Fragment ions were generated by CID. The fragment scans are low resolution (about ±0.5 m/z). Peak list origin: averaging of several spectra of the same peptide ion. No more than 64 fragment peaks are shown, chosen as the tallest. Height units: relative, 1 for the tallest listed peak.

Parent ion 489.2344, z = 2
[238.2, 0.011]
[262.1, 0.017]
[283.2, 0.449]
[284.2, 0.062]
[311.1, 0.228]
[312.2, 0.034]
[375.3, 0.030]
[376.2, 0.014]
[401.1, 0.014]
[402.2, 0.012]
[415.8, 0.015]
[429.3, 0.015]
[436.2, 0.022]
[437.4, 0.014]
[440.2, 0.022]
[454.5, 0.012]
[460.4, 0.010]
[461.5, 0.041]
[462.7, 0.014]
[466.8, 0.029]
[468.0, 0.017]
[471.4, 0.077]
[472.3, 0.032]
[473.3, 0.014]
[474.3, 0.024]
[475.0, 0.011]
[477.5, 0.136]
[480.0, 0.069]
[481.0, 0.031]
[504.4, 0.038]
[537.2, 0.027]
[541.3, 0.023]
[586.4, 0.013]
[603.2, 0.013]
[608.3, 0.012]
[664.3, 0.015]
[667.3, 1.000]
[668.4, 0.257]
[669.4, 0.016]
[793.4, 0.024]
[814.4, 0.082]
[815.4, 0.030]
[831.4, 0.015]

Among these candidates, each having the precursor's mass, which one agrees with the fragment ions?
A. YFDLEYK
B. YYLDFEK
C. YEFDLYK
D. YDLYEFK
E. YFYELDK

The answer is YFYELDK, option E. Matches among the b and y ions: 5 for A, 3 for B, 4 for C, 3 for D and 9 for E.

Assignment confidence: near certain
Annotated peaks: y5 = 667.3 | a2 = 283.2 | y5 iso1 = 668.4 | b2 = 311.1 | y6 = 814.4 | y4 = 504.4 | y3 = 375.3 | y6 iso1 = 815.4 | b3 = 474.3